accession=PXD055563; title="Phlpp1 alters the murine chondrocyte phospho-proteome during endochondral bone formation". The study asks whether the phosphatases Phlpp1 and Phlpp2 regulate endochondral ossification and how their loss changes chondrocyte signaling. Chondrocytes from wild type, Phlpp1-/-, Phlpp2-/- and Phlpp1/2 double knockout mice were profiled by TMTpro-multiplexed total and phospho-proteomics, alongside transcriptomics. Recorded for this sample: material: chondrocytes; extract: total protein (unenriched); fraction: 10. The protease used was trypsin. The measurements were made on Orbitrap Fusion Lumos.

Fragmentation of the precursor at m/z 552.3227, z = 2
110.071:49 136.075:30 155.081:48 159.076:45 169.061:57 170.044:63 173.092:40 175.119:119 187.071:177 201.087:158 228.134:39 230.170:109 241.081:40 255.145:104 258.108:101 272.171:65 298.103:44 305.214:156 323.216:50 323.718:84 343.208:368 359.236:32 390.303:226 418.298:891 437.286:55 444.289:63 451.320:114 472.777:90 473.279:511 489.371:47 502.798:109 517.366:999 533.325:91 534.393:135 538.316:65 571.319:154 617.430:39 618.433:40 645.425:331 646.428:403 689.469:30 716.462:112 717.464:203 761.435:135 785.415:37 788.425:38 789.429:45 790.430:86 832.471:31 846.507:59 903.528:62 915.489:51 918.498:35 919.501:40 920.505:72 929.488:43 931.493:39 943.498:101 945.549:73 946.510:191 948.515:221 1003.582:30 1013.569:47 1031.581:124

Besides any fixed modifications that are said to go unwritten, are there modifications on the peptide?
Yes. The peptide carries the following: a TMTpro tag on the N-terminus.

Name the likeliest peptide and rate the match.
* (tmtpro)-LDIDAPR [98%]

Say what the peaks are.
y1 = 175.119, y2 = 272.171, y3 = 343.208, y5 = 571.319, b1 = 418.298, b2 = 533.325, b4 = 761.435, b5 = 832.471, y2-NH3 = 255.145, a1 = 390.303, intact tag = 305.214

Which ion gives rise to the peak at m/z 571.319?
The m/z 571.319 peak is y5, meaning the last 5 residues (IDAPR), charge 1+.